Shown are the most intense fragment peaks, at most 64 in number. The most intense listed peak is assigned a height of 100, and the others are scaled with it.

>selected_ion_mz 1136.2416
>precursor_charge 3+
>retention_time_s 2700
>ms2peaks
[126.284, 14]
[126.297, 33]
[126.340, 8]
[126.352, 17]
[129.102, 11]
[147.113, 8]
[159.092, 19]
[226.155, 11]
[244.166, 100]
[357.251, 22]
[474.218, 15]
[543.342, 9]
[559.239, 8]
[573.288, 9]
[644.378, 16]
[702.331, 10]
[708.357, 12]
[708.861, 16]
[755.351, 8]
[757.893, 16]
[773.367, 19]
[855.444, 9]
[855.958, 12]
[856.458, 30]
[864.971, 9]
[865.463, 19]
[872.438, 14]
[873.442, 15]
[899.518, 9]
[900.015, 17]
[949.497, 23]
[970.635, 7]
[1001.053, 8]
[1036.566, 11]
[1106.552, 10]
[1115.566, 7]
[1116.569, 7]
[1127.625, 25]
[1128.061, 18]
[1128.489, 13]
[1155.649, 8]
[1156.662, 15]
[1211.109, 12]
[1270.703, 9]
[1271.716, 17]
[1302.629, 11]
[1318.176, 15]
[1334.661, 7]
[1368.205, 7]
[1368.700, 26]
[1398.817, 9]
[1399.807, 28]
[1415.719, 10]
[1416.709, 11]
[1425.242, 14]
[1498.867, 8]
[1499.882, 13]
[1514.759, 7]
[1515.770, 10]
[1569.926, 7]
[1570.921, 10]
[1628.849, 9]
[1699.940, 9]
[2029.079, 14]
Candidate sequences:
- SDENLLTTLDTYLASGIHIGTQQKTEDMRR | 60%
- anything else | 40%
Precursor neutral mass: 3405.703 Da
Marked peaks:
- b7, 773.37
- b26^2, 1415.72
- b5, 559.24
- b7-H2O, 755.35
- y24^2, 1368.21
Probable co-eluting peptide: VTASDVEAVKDADIVITWLPK, charge 2, m/z 1135.62; its peaks: y1 147.11, y2 244.17, y3 357.25, b5 474.22, b6 573.29, y5 644.38, b7 702.33, b9 872.44, b11 1115.57, y11 1270.70

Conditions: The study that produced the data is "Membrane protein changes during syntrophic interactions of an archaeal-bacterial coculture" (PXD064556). The study's record names Nitratidesulfovibrio vulgaris str. Hildenborough and Methanococcus maripaludis S2. Experimental condition: treatment: monoculture; material: whole cells; medium: CCMA medium, anaerobic, 37 °C; time: stationary phase. The proteins had been digested by trypsin. Instrument used: Orbitrap Exploris 480. Fragmentation used: HCD.